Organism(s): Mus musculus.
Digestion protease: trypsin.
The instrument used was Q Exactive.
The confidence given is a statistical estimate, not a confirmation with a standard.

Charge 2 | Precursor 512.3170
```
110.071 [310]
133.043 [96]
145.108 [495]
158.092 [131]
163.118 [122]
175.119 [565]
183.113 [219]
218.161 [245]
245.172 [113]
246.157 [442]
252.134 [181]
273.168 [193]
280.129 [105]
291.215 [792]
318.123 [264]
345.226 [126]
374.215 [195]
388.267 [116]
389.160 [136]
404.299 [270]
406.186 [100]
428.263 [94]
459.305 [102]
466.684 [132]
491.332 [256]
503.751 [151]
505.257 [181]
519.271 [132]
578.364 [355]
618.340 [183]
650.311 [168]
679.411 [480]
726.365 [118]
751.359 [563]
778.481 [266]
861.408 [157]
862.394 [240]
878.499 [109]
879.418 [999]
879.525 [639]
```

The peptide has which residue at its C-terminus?
Lysine, written K.

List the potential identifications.
[+144.1021]-TVTSSLK[+144.1021]
Reliability: confident, 99%

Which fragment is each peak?
291.215,y1
404.299,y2
491.332,y3
578.364,y4
679.411,y5
778.481,y6
246.157,b1
345.226,b2
428.263,b3-H2O
218.161,a1
145.108,tag ion